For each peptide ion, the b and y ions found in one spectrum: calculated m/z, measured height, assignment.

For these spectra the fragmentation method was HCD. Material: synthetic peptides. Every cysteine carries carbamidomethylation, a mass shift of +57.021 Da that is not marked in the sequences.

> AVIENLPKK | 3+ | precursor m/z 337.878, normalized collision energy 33
147.113 20 y1
171.113 12 b2
186.634 1 y3²⁺
275.208 16 y2
284.197 2 b3
300.197 1 y5²⁺
364.719 1 y6²⁺
372.261 100 y3
413.239 1 b4
421.261 2 y7²⁺
433.261 2 b8²⁺
485.345 11 y4
599.388 17 y5
728.430 26 y6
841.514 2 y7

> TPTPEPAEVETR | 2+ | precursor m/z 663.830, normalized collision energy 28
175.119 2 y1
199.108 35 b2
276.167 12 y2
300.155 19 b3
397.208 1 b4
401.209 19 y7²⁺
405.209 2 y3
465.730 1 y8²⁺
504.278 5 y4
514.256 41 y9²⁺
526.251 10 b5
564.780 36 y10²⁺
613.307 10 y11²⁺
633.320 4 y5
704.357 3 y6
801.410 68 y7
823.383 1 b8
930.453 9 y8
1027.505 100 y9
1051.494 5 b10
1128.553 22 y10

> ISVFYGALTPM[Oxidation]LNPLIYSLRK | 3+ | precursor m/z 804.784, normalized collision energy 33
147.113 9 y1
201.123 38 b2
300.192 13 b3
303.214 7 y2
447.260 8 b4
495.311 6 y8²⁺
503.330 18 y4
666.393 39 y5
730.918 100 y12²⁺
779.477 19 y6
781.442 39 y13²⁺
837.984 16 y14²⁺
902.013 24 y16²⁺
952.514 6 b9
983.545 15 y17²⁺
989.614 83 y8
1103.657 34 y9
1216.741 16 y10
1460.829 57 y12
1561.877 11 y13

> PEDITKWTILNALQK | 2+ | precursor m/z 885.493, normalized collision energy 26
147.113 6 y1
227.103 6 b2
275.171 23 y2
342.130 40 b3
388.255 10 y3
455.214 35 b4
459.293 15 y4
556.261 27 b5
573.336 24 y5
607.866 3 y10²⁺
658.390 3 y11²⁺
684.356 49 b6
686.420 33 y6
691.869 17 b12²⁺
714.932 15 y12²⁺
748.411 5 b13²⁺
772.446 52 y13²⁺
799.504 21 y7
812.441 21 b14²⁺
836.967 11 y14²⁺
870.436 35 b7
900.551 53 y8
971.483 12 b8
1084.567 19 b9
1086.631 100 y9
1197.651 20 b10
1214.726 29 y10
1311.694 10 b11
1315.773 39 y11
1382.731 16 b12
1428.857 6 y12
1495.816 23 b13
1543.884 5 y13
1623.874 5 b14

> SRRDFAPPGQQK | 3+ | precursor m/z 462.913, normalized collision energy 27
147.113 17 y1
200.624 1 b3²⁺
258.138 59 b4²⁺
275.171 6 y2
327.682 14 y6²⁺
331.672 5 b5²⁺
367.191 26 b6²⁺
415.717 15 b7²⁺
460.251 2 y4
464.243 4 b8²⁺
492.754 45 b9²⁺
515.268 2 b4
556.783 100 b10²⁺
572.299 1 y10²⁺
620.813 68 b11²⁺
654.357 27 y6
725.394 2 y7
733.374 3 b6
872.462 12 y8

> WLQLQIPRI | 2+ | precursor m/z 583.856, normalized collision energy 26
132.102 17 y1
300.171 20 b2
385.256 35 y3
428.229 32 b3
498.340 26 y4
626.398 24 y5
739.482 54 y6
867.541 100 y7
980.625 21 y8

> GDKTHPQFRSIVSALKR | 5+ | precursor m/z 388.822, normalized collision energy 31
152.111 3 y2²⁺
173.056 12 b2
175.119 97 y1
208.653 18 y3²⁺
244.171 9 y4²⁺
270.132 8 b5²⁺
287.687 19 y5²⁺
301.151 4 b3
303.214 100 y2
337.221 9 y6²⁺
382.688 3 b7²⁺
385.528 8 b10³⁺
392.912 10 y10³⁺
402.198 10 b4
416.298 60 y3
423.223 14 b11³⁺
435.598 14 y11³⁺
456.246 9 b12³⁺
467.949 56 y12³⁺
485.256 10 b13³⁺
487.335 30 y4
513.635 11 y13³⁺
515.330 6 y9²⁺
539.257 27 b5
547.318 8 y14³⁺
574.367 75 y5
577.789 5 b10²⁺
588.864 31 y10²⁺
634.331 17 b11²⁺
652.893 43 y11²⁺
673.436 14 y6
683.865 11 b12²⁺
701.420 49 y12²⁺
727.381 10 b13²⁺

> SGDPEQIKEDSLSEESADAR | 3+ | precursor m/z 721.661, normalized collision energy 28
145.061 13 b2
175.119 13 y1
246.156 57 y2
260.088 38 b3
361.183 15 y3
389.172 7 y7²⁺
432.220 25 y4
432.688 8 y8²⁺
486.183 9 b5
519.252 76 y5
532.746 6 y10²⁺
593.765 12 b11²⁺
614.242 8 b6
648.295 84 y6
650.307 10 b12²⁺
693.823 16 b13²⁺
718.829 12 y13²⁺
727.326 29 b7
775.371 12 y14²⁺
777.337 58 y7
839.400 12 y15²⁺
855.421 7 b8
864.369 100 y8
866.381 9 b16²⁺
903.921 14 y16²⁺
952.448 58 y17²⁺
977.453 13 y9
984.463 9 b9
1186.522 22 b11
1299.606 9 b12

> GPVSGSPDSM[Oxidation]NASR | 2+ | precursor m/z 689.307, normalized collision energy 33
155.081 100 b2
175.119 5 y1
254.150 27 b3
262.151 6 y2
333.188 4 y3
341.182 20 b4
398.203 7 b5
447.193 21 y8²⁺
485.235 11 b6
490.709 5 y9²⁺
562.735 3 y11²⁺
594.266 3 y5
612.270 1 y12²⁺
660.796 6 y13²⁺
681.298 23 y6
697.315 1 b8
796.325 6 y7
893.378 85 y8
980.410 21 y9
1037.432 41 y10
1116.463 1 b12
1124.464 71 y11
1223.532 14 y12

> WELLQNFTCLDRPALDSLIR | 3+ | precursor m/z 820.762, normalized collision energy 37
175.119 41 y1
288.203 3 y2
316.129 100 b2
429.213 24 b3
488.319 92 y4
520.814 47 y9²⁺
578.328 3 y10²⁺
603.346 5 y5
634.870 6 y11²⁺
714.885 10 y12²⁺
716.430 3 y6
765.409 22 y13²⁺
787.467 3 y7
838.943 20 y14²⁺
884.520 32 y8
895.965 42 y15²⁺
959.994 43 y16²⁺
1016.536 43 y17²⁺
1040.621 4 y9
1073.078 27 y18²⁺
1137.599 13 y19²⁺

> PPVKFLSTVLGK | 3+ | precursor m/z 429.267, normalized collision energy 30
147.113 91 y1
204.134 81 y2
317.218 87 y3
416.287 42 y4
422.276 33 b4
496.811 45 y9²⁺
517.334 51 y5
546.345 10 y10²⁺
569.345 15 b5
594.871 100 y11²⁺
604.366 77 y6
717.451 55 y7
864.519 63 y8
992.614 42 y9

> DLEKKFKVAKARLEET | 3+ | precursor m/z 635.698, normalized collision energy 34
120.066 82 y1
229.118 86 b2
358.161 17 b3
423.738 16 y7²⁺
445.261 31 b7²⁺
459.256 24 y8²⁺
494.795 27 b8²⁺
508.790 17 y9²⁺
530.313 10 b9²⁺
572.838 17 y10²⁺
594.361 12 b10²⁺
614.351 11 b5
646.372 24 y11²⁺
647.336 15 y5
710.420 45 y12²⁺
718.373 73 y6
761.419 16 b6
774.467 42 y13²⁺
828.993 10 b14²⁺
838.988 37 y14²⁺
846.468 58 y7
889.514 4 b7
893.515 11 b15²⁺
917.505 100 y8
1016.573 38 y9
1144.668 12 y10
1291.737 7 y11

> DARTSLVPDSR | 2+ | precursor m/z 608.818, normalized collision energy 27
175.119 3 y1
187.071 1 b2
262.151 100 y2
343.172 2 b3
377.178 1 y3
444.220 1 b4
474.231 4 y4
515.786 1 y9²⁺
551.304 56 y10²⁺
573.299 1 y5
644.336 1 b6
686.383 1 y6
743.405 5 b7
773.415 2 y7
840.457 5 b8
874.463 2 y8
955.484 55 b9
1042.516 1 b10